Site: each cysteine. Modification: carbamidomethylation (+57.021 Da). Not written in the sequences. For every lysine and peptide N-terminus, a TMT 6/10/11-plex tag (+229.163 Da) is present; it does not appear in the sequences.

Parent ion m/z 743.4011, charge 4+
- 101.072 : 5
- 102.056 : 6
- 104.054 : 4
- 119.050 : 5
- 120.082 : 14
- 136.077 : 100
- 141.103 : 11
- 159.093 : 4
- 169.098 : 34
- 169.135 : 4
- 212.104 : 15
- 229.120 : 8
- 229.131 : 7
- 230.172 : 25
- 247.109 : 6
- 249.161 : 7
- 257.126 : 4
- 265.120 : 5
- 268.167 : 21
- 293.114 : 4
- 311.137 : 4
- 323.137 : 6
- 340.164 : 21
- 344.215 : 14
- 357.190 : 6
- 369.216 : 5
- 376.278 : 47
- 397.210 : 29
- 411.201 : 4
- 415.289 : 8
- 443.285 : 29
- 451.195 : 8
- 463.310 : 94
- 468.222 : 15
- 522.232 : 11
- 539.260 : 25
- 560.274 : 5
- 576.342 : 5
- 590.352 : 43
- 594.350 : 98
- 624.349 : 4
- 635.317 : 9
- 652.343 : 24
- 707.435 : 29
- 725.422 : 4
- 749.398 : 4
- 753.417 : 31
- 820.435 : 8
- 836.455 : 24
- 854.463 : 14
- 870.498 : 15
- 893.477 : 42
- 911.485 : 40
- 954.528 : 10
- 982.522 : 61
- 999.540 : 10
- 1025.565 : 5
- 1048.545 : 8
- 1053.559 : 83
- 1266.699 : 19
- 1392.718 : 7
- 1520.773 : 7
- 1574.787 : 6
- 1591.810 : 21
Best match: NVFYTGAAPNQQAIPAVEYLMSK
Confidence: secure, 99%
Mods: only the fixed ones; Molecular formula: C130[13C]8H214N30[15N]2O38S; Monoisotopic mass: 2969.5727 Da; Explained intensity: 93%; Backbone bonds with an ion: 18 of 22
Peak identities:
* 376.278 = y1
* 463.310 = y2
* 594.350 = y3
* 707.435 = y4
* 870.498 = y5
* 999.540 = y6
* 1266.699 = y9
* 344.215 = b1
* 443.285 = b2
* 590.352 = b3
* 753.417 = b4
* 854.463 = b5
* 911.485 = b6
* 982.522 = b7
* 1053.559 = b8
* 1392.718 = b11
* 1520.773 = b12
* 1591.810 = b13
* 576.342 = y3-H2O
* 836.455 = b5-H2O
* 893.477 = b6-H2O
* 1574.787 = b13-NH3
* 415.289 = a2
* 725.422 = a4
* 954.528 = a7
* 1025.565 = a8
* 141.103 = int. AP-CO
* 169.098 = int. AP
* 212.104 = int. PN
* 229.120 = int. VE
* 229.131 = int. QQ-CO
* 247.109 = int. YT-H2O
* 257.126 = int. QQ
* 265.120 = int. YT
* 268.167 = int. PAV
* 293.114 = int. EY
* 340.164 = int. PNQ
* 397.210 = int. PAVE
* 411.201 = int. APNQ
* 468.222 = int. PNQQ
* 539.260 = int. PNQQA
* 560.274 = int. PAVEY
* 652.343 = int. PNQQAI
* 101.072 = immonium Q
* 102.056 = immonium E
* 104.054 = immonium M
* 120.082 = immonium F
* 136.077 = immonium Y
* 230.172 = tag ion

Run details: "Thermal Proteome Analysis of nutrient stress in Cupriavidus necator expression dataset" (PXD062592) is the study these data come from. The sample comes from Cupriavidus necator H16. The sample: strain: H16; material: cells. Protein digestion was performed with trypsin. For these measurements the instrument was Q Exactive. The peak lists were processed by MaxQuant, which moves fragments of known charge to their 1+ m/z.